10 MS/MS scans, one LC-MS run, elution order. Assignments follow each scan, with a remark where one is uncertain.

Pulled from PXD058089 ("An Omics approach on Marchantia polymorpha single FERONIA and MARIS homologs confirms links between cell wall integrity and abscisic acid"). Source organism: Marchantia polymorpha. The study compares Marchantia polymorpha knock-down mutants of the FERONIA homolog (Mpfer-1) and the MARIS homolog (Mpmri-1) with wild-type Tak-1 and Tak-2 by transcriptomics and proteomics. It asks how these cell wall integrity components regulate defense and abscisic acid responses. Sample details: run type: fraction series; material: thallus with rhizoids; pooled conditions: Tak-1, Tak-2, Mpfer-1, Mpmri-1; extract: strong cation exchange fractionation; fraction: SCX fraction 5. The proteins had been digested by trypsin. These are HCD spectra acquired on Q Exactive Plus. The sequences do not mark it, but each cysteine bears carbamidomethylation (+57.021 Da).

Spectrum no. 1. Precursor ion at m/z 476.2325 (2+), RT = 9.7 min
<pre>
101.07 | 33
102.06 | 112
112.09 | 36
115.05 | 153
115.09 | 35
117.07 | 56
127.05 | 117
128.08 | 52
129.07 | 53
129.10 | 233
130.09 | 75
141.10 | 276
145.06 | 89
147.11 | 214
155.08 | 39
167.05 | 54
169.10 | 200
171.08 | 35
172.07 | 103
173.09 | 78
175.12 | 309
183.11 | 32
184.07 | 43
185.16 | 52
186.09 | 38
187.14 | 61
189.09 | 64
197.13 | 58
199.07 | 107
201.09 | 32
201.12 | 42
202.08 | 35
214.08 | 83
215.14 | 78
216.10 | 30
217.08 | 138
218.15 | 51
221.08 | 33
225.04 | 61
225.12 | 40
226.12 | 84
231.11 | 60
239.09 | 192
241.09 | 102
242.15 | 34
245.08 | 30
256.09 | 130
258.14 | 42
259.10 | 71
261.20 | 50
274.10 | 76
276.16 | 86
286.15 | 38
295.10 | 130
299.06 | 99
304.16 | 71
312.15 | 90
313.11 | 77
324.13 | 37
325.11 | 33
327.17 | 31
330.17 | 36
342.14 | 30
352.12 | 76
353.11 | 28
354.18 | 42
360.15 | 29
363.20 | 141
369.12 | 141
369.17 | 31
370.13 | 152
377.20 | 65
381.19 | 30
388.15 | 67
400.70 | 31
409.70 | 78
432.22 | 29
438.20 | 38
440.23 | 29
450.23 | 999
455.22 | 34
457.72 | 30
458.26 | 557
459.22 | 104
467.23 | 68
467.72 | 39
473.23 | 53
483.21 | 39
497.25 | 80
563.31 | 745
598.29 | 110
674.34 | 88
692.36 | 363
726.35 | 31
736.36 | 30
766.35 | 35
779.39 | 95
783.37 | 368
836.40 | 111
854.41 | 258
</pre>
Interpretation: GGGSEISSTR with an M+1 precursor (0.99)
Monoisotopic mass: 949.4465 Da | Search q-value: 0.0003
Annotation:
mz,ion
102.06,E immonium
112.09,R-17 immonium
115.05,b2
172.07,b3
175.12,y1
184.07,internal GGS-18
202.08,internal GGS
231.11,a4
241.09,b4-18
256.09,internal GSE-18
259.10,b4
274.10,internal GSE
312.15,internal SEI-18
330.17,internal SEI
360.15,a5
363.20,y3
370.13,b5-18
388.15,b5
409.70,y8-18(2+)
432.22,y4-18
450.23,y4
563.31,y5
674.34,y6-18
692.36,y6
779.39,y7
836.40,y8

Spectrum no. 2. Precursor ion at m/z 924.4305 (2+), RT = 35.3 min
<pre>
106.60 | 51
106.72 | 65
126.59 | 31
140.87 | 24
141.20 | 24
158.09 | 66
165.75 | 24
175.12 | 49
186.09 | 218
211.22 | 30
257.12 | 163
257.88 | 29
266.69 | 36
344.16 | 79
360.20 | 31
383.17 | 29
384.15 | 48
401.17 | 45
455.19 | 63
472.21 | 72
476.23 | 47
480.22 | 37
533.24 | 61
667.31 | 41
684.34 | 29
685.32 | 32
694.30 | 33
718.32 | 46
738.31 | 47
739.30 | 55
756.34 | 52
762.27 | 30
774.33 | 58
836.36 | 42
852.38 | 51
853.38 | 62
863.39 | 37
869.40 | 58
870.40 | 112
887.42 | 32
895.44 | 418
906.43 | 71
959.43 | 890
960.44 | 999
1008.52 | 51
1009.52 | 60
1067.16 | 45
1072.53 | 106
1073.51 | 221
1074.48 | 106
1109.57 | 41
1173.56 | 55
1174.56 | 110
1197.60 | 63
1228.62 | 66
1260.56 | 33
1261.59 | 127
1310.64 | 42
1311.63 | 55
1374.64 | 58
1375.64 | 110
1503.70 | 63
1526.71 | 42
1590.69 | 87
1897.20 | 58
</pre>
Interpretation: NAASGANSTLPGSGGAGGPM(+15.99)R with an M+2 precursor (0.95)
Monoisotopic mass: 1844.8435 Da | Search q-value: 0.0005 | Protein match: RRM domain-containing protein (AXG93_4009s1250, A0A176W292)
Annotation:
mz,ion
158.09,a2
175.12,y1
186.09,b2
257.12,b3
344.16,b4
383.17,b5-18
384.15,b5-17
401.17,b5
455.19,b6-17
472.21,b6
476.23,y4
480.22,y11(2+)
533.24,y5
718.32,y8
756.34,b9-18
774.33,b9
869.40,b10-18
870.40,b10-17
887.42,b10
895.44,y11-64
959.43,y11
960.44,y11+i
1008.52,y12-64
1009.52,y12-64+i
1072.53,y12
1109.57,y13-64
1173.56,y13
1174.56,y13+i
1310.64,y15-64
1311.63,y15-64+i
1374.64,y15
1375.64,y15+i

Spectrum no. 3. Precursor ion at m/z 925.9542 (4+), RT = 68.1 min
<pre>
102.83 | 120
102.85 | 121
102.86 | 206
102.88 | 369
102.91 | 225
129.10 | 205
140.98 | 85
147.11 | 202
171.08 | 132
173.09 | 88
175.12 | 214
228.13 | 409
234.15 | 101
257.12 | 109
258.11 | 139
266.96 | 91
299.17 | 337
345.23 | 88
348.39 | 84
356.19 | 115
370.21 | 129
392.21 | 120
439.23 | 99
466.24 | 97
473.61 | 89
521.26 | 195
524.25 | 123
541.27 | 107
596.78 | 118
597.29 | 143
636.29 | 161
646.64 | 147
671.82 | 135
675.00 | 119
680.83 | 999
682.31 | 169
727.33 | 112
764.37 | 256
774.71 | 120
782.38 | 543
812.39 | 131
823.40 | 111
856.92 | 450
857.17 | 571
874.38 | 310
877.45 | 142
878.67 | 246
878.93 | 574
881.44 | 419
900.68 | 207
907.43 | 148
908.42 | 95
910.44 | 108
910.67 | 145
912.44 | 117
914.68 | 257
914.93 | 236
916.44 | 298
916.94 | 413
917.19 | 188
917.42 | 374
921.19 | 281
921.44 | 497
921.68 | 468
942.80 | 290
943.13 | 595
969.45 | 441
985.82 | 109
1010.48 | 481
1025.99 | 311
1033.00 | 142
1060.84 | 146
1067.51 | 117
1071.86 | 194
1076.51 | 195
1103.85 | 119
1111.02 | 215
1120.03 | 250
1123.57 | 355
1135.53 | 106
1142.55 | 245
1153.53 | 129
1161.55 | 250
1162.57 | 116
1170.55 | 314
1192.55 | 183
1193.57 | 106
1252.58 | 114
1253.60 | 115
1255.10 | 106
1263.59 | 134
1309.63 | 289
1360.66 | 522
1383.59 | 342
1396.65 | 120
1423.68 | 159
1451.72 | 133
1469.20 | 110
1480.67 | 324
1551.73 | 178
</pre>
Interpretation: TSSPDEKEPEVIRPQEDITSTPAGEEIKDEASSK with an M+1 precursor (0.99)
Monoisotopic mass: 3698.7647 Da | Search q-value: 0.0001 | Protein match: Uncharacterized protein (AXG93_2381s1380, A0A176VQ56)
Annotation:
mz,ion
129.10,y1-18
147.11,y1
171.08,b2-18
234.15,y2
258.11,b3-18
392.21,y4
439.23,y8(2+)
521.26,y5
596.78,y11(2+)
597.29,y11(2+)+i
636.29,y6
646.64,b17(3+)
671.82,y13-18(2+)
680.83,y13(2+)
727.33,b7-18
764.37,y7
874.38,b8
877.45,y8
878.67,y32(4+)
910.44,y25(3+)
921.19,precursor-18(4+)
921.44,precursor-17(4+)
942.80,y26(3+)
943.13,y26(3+)+i
969.45,b17(2+)
985.82,y27(3+)
1025.99,b18(2+)
1067.51,b19-18(2+)
1076.51,b19(2+)
1111.02,b20-18(2+)
1120.03,b20(2+)
1135.53,y10
1161.55,b21-18(2+)
1170.55,b21(2+)
1192.55,y11
1263.59,y12
1360.66,y13
1451.72,b13-17
1469.20,y27-18(2+)

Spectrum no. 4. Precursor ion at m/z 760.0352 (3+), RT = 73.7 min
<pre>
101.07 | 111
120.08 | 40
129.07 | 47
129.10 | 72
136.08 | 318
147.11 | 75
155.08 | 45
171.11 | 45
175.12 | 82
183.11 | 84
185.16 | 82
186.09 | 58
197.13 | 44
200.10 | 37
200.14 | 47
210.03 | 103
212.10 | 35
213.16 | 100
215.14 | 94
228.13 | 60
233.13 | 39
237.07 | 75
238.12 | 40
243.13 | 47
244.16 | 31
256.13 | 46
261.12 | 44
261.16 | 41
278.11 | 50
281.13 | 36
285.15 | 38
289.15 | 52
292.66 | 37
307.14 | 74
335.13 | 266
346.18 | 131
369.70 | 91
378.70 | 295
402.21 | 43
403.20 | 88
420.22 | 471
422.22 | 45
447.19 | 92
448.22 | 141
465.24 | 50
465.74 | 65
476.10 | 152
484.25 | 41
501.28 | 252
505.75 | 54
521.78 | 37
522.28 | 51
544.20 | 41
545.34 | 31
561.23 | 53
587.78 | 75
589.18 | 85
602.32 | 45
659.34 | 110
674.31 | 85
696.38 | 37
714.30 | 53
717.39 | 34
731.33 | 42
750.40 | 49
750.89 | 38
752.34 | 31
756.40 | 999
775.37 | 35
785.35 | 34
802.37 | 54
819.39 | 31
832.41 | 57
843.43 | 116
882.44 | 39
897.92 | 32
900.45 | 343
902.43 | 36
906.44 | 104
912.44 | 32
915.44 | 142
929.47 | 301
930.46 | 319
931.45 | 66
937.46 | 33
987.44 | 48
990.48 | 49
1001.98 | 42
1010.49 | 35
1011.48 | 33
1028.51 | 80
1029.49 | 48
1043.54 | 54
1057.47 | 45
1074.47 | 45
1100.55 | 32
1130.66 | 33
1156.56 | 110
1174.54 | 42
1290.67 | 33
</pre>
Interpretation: GGYGLPYGENLGAQGSPGTPQTR with an M+1 precursor (0.99)
Monoisotopic mass: 2276.0822 Da | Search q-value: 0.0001
Annotation:
mz,ion
101.07,Q immonium
129.07,internal GA
136.08,Y immonium
155.08,internal PG
171.11,internal GL
175.12,y1
186.09,internal QG
200.10,internal AQ
200.14,internal NL-28
228.13,internal NL
233.13,internal PY-28
238.12,internal PGT-18
256.13,internal PGT
261.12,internal PY
278.11,b3
285.15,internal NLG
292.66,y5-18(2+)
307.14,a4
335.13,b4
369.70,y7-18(2+)
378.70,y7(2+)
420.22,a5
422.22,y8(2+)
447.19,internal PYGE
448.22,b5
484.25,y4-17
501.28,y4
505.75,y10-18(2+)
561.23,internal PYGEN
602.32,y5
659.34,y6
674.31,internal PYGENL
756.40,y7
843.43,y8
882.44,y9-18
900.45,y9
906.44,y18-18(2+)
915.44,y18(2+)
1010.49,y10-18
1011.48,y10-17
1028.51,y10
1156.56,y12

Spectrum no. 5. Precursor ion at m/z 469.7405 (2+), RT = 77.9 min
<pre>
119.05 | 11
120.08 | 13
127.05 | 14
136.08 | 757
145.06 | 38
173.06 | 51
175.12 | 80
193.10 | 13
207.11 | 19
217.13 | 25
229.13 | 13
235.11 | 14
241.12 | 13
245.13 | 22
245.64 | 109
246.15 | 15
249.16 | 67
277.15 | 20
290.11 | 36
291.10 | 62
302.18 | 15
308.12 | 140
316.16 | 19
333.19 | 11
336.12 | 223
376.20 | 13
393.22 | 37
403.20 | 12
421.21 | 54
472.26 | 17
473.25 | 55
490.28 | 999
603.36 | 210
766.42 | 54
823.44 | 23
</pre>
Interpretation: N(+0.98)GYLPFAR (0.99)
Monoisotopic mass: 937.4658 Da | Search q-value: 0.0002 | Protein match: Beta-amylase (AXG93_4346s1230, A0A176WRX4)
Annotation:
mz,ion
120.08,F immonium
136.08,Y immonium
145.06,a2
173.06,b2
175.12,y1
217.13,internal PF-28
229.13,y2-17
245.13,internal PF
245.64,y4(2+)
246.15,y2
249.16,internal YL-28
277.15,internal YL
302.18,y5(2+)
308.12,a3
316.16,internal PFA
336.12,b3
376.20,y3-17
393.22,y3
472.26,y4-18
473.25,y4-17
490.28,y4
603.36,y5
766.42,y6
823.44,y7

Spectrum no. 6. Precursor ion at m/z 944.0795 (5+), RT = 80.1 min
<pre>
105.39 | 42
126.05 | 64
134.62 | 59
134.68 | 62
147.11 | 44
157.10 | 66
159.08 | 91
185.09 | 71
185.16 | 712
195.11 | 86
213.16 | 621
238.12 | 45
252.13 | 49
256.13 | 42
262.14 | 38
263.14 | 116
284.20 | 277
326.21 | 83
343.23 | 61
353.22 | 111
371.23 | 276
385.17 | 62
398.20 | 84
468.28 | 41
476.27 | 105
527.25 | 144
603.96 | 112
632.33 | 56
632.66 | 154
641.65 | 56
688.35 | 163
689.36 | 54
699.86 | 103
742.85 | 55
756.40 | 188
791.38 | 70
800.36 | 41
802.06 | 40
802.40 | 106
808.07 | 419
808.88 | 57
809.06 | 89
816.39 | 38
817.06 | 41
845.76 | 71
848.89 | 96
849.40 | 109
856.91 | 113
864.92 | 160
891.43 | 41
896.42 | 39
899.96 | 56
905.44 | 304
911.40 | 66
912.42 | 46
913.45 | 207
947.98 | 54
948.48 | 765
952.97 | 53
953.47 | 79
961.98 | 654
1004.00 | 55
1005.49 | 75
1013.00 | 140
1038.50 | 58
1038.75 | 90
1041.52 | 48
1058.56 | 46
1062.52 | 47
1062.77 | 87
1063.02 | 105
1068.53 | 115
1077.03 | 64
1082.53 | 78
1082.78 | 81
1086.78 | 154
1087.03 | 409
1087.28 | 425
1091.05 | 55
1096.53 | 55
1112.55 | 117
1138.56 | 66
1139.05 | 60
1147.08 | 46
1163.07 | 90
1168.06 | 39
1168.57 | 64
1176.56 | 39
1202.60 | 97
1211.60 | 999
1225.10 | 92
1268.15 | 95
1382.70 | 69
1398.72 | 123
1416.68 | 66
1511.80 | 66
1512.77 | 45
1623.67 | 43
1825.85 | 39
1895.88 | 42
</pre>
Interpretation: VIASPPPPPEQHDEKETVDILPTAQEPTADLPQDKELPDTLDK with an M+2 precursor (0.90)
Monoisotopic mass: 4713.3549 Da
Annotation:
mz,ion
147.11,y1
157.10,internal SP-28
159.08,internal AS
185.09,internal SP
185.16,a2
195.11,internal PP
213.16,b2
238.12,internal ASP-18
256.13,internal ASP
262.14,y2
284.20,b3
343.23,a4
353.22,b4-18
371.23,b4
385.17,internal PTAD
398.20,internal PTAQ
468.28,b5
476.27,y4
527.25,internal PTAQE
632.66,y17(3+)
688.35,y6
699.86,y12(2+)
756.40,y13(2+)
808.07,y22(3+)
845.76,y23(3+)
899.96,y16(2+)
913.45,y8-17
948.48,y17(2+)
1004.00,y18-18(2+)
1013.00,y18(2+)
1068.53,b30(3+)
1077.03,y19(2+)
1112.55,y20(2+)
1147.08,b21(2+)
1163.07,y21(2+)
1202.60,y22-18(2+)
1211.60,y22(2+)
1268.15,y23(2+)
1398.72,y12
1511.80,y13

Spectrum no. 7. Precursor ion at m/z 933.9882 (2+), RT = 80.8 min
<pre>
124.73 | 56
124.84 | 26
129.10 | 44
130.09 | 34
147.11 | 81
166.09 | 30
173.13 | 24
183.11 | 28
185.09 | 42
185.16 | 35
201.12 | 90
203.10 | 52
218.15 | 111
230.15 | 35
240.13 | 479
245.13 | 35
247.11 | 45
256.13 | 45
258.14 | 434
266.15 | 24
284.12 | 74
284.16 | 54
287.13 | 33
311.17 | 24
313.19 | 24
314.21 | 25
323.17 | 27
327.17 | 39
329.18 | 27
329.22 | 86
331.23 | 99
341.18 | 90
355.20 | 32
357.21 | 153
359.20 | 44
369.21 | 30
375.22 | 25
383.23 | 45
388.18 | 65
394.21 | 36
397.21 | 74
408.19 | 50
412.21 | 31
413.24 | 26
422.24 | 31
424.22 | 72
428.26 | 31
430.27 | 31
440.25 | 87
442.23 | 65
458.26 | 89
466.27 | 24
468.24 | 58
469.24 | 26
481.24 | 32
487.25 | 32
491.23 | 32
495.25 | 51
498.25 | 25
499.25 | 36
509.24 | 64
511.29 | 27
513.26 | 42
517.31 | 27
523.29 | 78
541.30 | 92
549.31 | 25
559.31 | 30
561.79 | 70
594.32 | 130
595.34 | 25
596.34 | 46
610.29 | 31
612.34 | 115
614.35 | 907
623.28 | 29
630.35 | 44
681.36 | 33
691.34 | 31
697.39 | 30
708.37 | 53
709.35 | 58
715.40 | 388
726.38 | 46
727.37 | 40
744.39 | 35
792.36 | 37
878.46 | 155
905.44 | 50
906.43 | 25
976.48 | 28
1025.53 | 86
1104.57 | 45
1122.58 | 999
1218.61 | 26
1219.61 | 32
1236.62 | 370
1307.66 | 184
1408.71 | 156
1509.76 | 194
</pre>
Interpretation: GSIVTTANPFYTPGEIAK with an M+1 precursor (0.99)
Monoisotopic mass: 1864.9571 Da | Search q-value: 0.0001 | Protein match: 4-coumarate--CoA ligase (AXG93_1953s1040, A0A176VST6)
Annotation:
mz,ion
129.10,y1-18
130.09,y1-17
147.11,y1
185.09,internal TT-18
201.12,y2-17
203.10,internal TT
218.15,y2
230.15,a3
240.13,b3-18
245.13,internal PF
256.13,internal TPG
258.14,b3
284.12,internal PGE
287.13,internal TAN
314.21,y3-17
329.22,a4
331.23,y3
357.21,b4
388.18,internal TTAN
397.21,internal PGEI
408.19,internal PFY
430.27,a5
440.25,b5-18
458.26,b5
468.24,internal PGEIA
509.24,internal PFYT
541.30,b6-18
559.31,b6
561.79,y10(2+)
596.34,y6-18
612.34,b7-18
614.35,y6
630.35,b7
697.39,y7-18
715.40,y7
726.38,b8-18
727.37,b8-17
744.39,b8
878.46,y8
1025.53,y9
1104.57,y10-18
1122.58,y10
1218.61,y11-18
1219.61,y11-17
1236.62,y11
1307.66,y12
1408.71,y13
1509.76,y14

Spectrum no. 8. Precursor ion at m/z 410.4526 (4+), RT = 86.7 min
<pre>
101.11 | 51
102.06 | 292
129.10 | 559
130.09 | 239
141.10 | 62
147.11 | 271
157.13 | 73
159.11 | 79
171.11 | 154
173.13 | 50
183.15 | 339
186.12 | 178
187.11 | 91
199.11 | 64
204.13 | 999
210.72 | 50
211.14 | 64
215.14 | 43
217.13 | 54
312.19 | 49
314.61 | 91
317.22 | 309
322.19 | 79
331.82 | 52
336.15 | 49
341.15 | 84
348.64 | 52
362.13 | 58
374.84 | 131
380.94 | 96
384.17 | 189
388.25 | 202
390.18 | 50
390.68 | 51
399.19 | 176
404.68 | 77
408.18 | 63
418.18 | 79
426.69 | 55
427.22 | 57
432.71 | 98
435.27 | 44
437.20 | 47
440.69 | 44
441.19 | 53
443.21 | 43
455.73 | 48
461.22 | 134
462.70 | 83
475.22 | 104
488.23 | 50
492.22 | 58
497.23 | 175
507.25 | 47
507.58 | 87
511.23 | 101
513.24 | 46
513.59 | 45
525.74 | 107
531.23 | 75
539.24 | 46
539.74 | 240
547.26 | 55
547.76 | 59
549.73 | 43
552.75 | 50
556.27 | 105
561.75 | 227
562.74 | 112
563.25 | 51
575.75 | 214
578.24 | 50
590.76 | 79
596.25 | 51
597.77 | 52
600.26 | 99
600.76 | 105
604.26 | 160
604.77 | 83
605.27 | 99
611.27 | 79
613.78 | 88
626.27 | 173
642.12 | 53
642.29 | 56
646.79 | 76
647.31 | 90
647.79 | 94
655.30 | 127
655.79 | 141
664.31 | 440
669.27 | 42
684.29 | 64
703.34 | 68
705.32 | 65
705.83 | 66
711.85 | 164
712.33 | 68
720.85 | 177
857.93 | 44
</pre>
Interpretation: TPLTDNSIIEEALGK and a calcium ion in place of two protons (+37.947 Da), position not fixed by the fragments (0.90)
Protein match: Ribosomal protein L30 ferredoxin-like fold domain-containing protein (AXG93_4492s1460, A0A176W789)
Annotation:
mz,ion
101.11,K immonium
102.06,E immonium
129.10,y1-18
130.09,y1-17
147.11,y1
159.11,y3(2+)
171.11,a2
186.12,y2-18
187.11,y2-17
199.11,b2
204.13,y2
312.19,b3
317.22,y3
388.25,y4
390.18,y7-18(2+)
390.68,y7-17(2+)
399.19,y7(2+)
427.22,internal PLTD
455.73,y8(2+)
547.26,y10-18(2+)
547.76,y10-18(2+)+i
556.27,y10(2+)
604.77,y11-18(2+)
605.27,y11-18(2+)+i
613.78,y11(2+)
655.30,y12-18(2+)
655.79,y12-17(2+)
664.31,y12(2+)
684.29,y6
711.85,y13-18(2+)
712.33,y13-17(2+)
720.85,y13(2+)

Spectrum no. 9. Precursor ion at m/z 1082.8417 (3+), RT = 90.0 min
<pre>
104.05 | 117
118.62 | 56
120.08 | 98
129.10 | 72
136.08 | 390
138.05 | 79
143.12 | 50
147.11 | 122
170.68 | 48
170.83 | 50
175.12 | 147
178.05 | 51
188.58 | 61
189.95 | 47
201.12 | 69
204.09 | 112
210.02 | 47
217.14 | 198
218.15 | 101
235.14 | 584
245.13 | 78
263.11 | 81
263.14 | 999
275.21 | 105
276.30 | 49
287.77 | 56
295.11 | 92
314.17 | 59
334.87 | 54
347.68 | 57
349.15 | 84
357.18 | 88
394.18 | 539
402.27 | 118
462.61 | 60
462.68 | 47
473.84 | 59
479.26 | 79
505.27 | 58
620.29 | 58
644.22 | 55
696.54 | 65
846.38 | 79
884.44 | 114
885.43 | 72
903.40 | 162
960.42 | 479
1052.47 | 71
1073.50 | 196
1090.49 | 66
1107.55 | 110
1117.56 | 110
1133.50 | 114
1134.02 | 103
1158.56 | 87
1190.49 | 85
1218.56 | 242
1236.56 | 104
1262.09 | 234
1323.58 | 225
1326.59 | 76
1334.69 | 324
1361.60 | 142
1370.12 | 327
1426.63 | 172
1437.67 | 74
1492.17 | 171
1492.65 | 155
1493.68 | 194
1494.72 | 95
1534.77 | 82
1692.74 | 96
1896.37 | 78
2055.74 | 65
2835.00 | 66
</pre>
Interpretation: VYMISESGLSEELDQAGISYIGGPEDDDKK with an M+1 precursor (0.99)
Monoisotopic mass: 3244.4969 Da | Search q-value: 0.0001 | Protein match: phosphoglycolate phosphatase (Mp_1g26270, A0AAF6AUG3)
Annotation:
mz,ion
104.05,M immonium
129.10,y1-18
136.08,Y immonium
147.11,y1
201.12,internal IS
235.14,a2
245.13,b2-18
263.14,b2
275.21,y2
295.11,internal YM
357.18,internal LDQ
394.18,b3
505.27,y4
620.29,y5
846.38,y7
903.40,y8
960.42,y9
1073.50,y10
1133.50,y21(2+)
1218.56,y23(2+)
1236.56,y11
1262.09,y24(2+)
1323.58,y12
1326.59,y25(2+)
1361.60,y26-17(2+)
1370.12,y26(2+)
1426.63,y27(2+)
1492.17,y28(2+)
1493.68,y14

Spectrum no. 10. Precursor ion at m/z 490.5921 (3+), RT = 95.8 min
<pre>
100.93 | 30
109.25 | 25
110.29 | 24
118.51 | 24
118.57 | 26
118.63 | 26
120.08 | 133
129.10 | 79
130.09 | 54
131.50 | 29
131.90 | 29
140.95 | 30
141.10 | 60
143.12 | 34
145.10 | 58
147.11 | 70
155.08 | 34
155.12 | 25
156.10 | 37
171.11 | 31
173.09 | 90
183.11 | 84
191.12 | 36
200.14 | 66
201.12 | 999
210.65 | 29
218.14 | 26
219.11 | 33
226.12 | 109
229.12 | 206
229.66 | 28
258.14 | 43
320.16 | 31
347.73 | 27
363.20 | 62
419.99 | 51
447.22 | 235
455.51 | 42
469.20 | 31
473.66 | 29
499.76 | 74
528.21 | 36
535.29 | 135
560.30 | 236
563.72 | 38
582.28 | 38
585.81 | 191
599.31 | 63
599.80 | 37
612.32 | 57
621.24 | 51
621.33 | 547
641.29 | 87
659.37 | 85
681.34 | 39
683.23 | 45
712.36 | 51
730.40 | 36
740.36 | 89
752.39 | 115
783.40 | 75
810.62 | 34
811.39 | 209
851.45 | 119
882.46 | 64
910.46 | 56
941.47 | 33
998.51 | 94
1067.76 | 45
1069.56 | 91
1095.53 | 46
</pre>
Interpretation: no peptide assigned